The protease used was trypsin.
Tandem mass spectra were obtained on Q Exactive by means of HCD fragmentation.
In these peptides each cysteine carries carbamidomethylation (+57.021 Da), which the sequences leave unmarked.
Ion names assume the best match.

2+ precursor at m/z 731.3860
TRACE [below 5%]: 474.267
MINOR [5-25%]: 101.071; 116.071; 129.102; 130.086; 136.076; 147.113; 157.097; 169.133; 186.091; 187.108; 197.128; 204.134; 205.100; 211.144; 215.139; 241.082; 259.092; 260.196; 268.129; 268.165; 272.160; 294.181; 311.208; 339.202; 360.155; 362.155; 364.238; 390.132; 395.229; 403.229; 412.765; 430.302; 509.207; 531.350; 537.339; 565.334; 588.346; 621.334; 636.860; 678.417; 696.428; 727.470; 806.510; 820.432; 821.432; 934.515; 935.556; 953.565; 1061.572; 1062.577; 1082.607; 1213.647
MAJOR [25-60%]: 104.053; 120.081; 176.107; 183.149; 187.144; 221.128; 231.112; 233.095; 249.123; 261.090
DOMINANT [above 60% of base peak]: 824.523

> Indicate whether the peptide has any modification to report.
No, there is none to report.

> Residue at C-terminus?
That is lysine (K).

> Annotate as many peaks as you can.
824.523: y8
120.081: Imm-F
104.053: Imm-M
221.128: a2
231.112: b2-H2O
261.090: internal-ME
249.123: b2
233.095: internal-TM
412.765: y8²⁺
531.350: y5
727.470: y7
259.092: internal-EE
390.132: internal-MEE
362.155: b3-H2O
565.334: internal-PPVTGL
147.113: y1
205.100: internal-TM-CO
953.565: y9
294.181: internal-PPV
129.102: y1-H2O
1082.607: y10
935.556: y9-H2O
430.302: y4
1213.647: y11
260.196: y2
130.086: y1-NH3
169.133: internal-PV-CO
509.207: b4
806.510: y8-H2O
395.229: internal-PPVT
241.082: internal-EE-H2O
272.160: internal-TGL
364.238: y7²⁺
197.128: internal-PV

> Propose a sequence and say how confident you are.
FTMEEPPVTGLLK (very strong, 99%)

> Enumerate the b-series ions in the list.
b2 and b4.

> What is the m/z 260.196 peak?
m/z 260.196 = y2; the last 2 residues (LK), charge 1+.

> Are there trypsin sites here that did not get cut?
None were missed.

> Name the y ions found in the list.
y1, y2, y4, y5, y7, y8, y9, y10 and y11.